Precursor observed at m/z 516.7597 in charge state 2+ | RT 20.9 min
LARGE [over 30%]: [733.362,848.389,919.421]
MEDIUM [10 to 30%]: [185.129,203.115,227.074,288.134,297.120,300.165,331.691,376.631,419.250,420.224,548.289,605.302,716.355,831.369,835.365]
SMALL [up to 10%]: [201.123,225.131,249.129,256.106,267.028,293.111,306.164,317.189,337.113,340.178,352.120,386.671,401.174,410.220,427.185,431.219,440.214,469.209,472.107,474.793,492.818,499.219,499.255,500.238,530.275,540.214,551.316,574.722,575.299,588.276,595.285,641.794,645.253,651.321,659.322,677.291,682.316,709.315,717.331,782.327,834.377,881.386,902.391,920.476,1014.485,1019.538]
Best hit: LADQGQSWK - 99%
Molecular formula: C45H69N13O15
Error: +1.2 ppm
Matched intensity: 49%
Cleavages seen: 6 of 8
Observed mass: 1031.505 Da
Peptide ends: one end was not made by the enzyme
Assigned peaks:
b2 185.129
internal QGQS 401.174
y3 420.224
y4-H2O 530.275
y4 548.289
y5-NH3 588.276
b6-H2O 595.285
y5 605.302
b7-H2O 682.316
y6 733.362
y7-NH3 831.369
y7 848.389
y8-NH3 902.391
y8 919.421

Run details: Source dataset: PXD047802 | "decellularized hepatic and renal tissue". Species sampled: Mus musculus. Proteolytic enzyme: trypsin. Instrument = impact II.